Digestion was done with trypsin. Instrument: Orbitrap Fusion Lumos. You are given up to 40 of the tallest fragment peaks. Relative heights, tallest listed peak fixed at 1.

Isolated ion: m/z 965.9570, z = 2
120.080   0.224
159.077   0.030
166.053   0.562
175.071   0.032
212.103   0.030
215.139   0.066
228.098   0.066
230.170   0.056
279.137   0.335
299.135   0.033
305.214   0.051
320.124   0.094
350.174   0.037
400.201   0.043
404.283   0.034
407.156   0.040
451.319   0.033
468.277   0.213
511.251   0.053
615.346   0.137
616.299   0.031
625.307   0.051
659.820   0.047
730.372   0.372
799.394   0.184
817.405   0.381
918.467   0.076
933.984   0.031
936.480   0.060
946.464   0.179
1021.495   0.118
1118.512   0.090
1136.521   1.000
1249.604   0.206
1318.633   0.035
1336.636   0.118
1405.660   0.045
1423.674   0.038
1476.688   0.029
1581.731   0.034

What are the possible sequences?
(tmtpro)-YFDSFGDLSSASAIM(ox)
Certainty: 0.99

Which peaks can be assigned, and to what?
166.053 y1+, 279.137 y2+, 350.174 y3+, 468.277 b1+, 615.346 b2+, 730.372 b3+, 817.405 b4+, 1021.495 b6+, 1136.521 b7+, 1249.604 b8+, 1336.636 b9+, 1423.674 b10+, 1581.731 b12+, 215.139 y2-CH4SO+, 799.394 b4-H2O+, 946.464 b5-H2O+, 1118.512 b7-H2O+, 1318.633 b9-H2O+, 1405.660 b10-H2O+, 1476.688 b11-H2O+, 159.077 internal SA, 175.071 internal SS, 320.124 internal FGD, 407.156 internal DSFG, 120.080 immonium F, 305.214 cleaved tag

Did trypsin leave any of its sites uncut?
No site was missed.

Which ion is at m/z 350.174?
The m/z 350.174 peak is y3+, meaning the last 3 residues (AIM), charge 1+.

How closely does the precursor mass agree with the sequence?
A theoretical m/z of 965.9568 puts the error at +0.2 ppm.